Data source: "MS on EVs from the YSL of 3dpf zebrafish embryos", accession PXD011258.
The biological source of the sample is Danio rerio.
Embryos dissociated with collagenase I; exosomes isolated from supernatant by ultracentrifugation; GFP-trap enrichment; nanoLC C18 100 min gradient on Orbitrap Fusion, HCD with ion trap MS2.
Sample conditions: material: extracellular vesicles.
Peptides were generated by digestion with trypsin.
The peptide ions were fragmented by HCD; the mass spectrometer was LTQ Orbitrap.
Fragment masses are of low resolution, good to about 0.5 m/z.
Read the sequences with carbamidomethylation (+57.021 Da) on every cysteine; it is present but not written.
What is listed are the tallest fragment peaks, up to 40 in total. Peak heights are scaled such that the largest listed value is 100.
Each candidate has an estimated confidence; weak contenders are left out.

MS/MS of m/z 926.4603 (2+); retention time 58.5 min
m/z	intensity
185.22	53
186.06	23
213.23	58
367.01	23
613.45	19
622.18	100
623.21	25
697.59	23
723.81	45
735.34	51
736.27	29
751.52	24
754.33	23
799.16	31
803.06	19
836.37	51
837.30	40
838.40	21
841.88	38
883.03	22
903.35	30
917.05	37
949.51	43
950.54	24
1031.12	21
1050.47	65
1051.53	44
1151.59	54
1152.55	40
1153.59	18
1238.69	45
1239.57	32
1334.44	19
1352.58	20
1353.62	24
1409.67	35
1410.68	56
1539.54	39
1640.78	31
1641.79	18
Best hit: IVTEGNSTTLTISECAR (confidence 0.99)
Modifications: only the fixed ones; Molecular formula: C75H130N22O30S; Monoisotopic mass: 1850.9044 Da; Error: +0.9 ppm; Explained intensity: 59%; Protein match: Titin isoform X1 (ttn.1, A0AC58GHJ4); Location: 11838-11854; Organism: Danio rerio; Measured neutral mass: 1850.906 Da
Fragment annotation: {"622.18": "y5", "735.34": "y6", "836.37": "y7", "949.51": "y8", "1050.47": "y9", "1151.59": "y10", "1238.69": "y11", "1352.58": "y12", "1409.67": "y13", "213.23": "b2", "903.35": "b9", "185.22": "a2", "917.05": "precursor-H2O++", "623.21": "y5 isotope", "736.27": "y6 isotope", "950.54": "y8 isotope", "1051.53": "y9 isotope", "1152.55": "y10 isotope", "1239.57": "y11 isotope"}